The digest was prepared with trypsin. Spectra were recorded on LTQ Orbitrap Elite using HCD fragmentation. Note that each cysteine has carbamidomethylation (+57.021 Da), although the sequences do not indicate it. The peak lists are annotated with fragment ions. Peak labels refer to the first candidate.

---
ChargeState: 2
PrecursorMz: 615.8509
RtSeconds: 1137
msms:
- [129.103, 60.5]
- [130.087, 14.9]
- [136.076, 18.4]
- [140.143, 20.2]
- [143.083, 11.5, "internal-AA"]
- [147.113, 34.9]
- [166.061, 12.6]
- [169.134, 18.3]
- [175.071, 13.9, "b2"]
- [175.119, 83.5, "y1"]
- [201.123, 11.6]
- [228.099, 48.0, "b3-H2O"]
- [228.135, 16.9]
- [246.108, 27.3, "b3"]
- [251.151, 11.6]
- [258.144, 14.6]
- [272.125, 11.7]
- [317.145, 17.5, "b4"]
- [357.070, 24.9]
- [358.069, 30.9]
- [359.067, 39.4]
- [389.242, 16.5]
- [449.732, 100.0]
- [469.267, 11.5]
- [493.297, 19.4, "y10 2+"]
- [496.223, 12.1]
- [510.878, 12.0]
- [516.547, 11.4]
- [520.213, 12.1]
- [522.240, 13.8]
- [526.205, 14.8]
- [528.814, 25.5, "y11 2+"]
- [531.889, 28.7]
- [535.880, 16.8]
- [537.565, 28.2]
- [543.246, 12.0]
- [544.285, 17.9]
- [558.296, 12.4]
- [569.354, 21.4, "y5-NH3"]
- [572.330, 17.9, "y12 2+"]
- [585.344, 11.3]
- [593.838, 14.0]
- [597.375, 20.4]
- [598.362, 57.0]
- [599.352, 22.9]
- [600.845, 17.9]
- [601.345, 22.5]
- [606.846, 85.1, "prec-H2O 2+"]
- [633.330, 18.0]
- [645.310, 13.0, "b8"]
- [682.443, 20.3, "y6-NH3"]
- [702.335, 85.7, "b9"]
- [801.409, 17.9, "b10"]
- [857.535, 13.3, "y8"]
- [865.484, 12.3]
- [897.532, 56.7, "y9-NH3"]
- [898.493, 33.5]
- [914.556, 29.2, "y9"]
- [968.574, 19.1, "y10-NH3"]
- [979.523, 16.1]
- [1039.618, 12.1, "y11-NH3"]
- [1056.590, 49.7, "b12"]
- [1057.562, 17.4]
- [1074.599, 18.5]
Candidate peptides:
#1 SSAAGGTLGVVRR (prob. 0.99)
Modified residues: none; Formula: C50H91N19O17; Theoretical neutral mass: 1229.6840 Da; Precursor error: +2.6 ppm; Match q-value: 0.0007; Observed mass: 1229.687 Da